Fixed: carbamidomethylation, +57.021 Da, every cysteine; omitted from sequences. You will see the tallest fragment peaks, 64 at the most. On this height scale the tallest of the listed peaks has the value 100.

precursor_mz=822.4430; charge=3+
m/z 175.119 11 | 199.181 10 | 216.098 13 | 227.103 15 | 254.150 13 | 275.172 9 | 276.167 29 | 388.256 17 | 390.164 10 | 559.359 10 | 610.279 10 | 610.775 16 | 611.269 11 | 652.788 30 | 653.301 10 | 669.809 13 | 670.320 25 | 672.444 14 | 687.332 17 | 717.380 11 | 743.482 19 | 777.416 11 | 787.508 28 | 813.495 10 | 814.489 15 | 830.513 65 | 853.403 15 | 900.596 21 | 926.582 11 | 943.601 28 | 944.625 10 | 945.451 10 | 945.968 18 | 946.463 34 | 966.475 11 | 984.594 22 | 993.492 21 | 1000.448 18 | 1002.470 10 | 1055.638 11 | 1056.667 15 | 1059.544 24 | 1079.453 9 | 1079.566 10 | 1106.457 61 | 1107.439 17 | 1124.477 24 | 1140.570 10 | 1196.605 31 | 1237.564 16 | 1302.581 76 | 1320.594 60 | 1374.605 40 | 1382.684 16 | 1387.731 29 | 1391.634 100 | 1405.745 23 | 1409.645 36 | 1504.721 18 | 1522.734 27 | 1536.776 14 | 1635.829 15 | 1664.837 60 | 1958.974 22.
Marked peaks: y3 +GAK at 275.172, y4 +L at 388.256, y5 +K(+43.01) at 559.359, y6 +I at 672.444, y7 +A at 743.482, y8 +S at 830.513, y9 +L at 943.601, y10 +L at 1056.667, b10 at 1124.477, b11 +L at 1237.564, b12++ +T at 669.809, b13 +A at 1409.645, b14 +L at 1522.734, b15 +L at 1635.829, y8-NH3 at 813.495, y9-NH3 at 926.582, b5-H2O at 611.269, b10-H2O at 1106.457, b10-NH3 at 1107.439, b11-H2O++ at 610.279, b11-NH3++ at 610.775, b12-H2O at 1320.594, b13-H2O at 1391.634, b14-H2O at 1504.721, b16-NH3++ at 853.403
Match: QHEFSHATGELTALLSAIK(+43.01)LGAK (prob. 0.90)
PTMs: carbamylation on K19; Molecular formula: C109H177N31O34; Calculated mass: 2464.3074 Da; Matched intensity: 44%; Cleavages seen: 11 of 22; Neutral mass: 2464.307 Da; Order taken from the database: Q1-E10, G21-K23

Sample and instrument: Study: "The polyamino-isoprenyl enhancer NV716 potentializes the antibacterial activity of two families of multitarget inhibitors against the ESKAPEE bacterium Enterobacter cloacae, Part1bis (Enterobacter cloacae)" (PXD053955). Organism of origin: Enterobacter cloacae. Recorded for this sample: strain: ATCC 23355; material: cell lysate; extract: streptavidin enrichment of click-labelled proteins. The protein sample was treated with trypsin for digestion. Measurements were performed with Q Exactive Plus as the instrument. Fragment peaks have been charge-reduced to 1+ wherever their charge could be determined.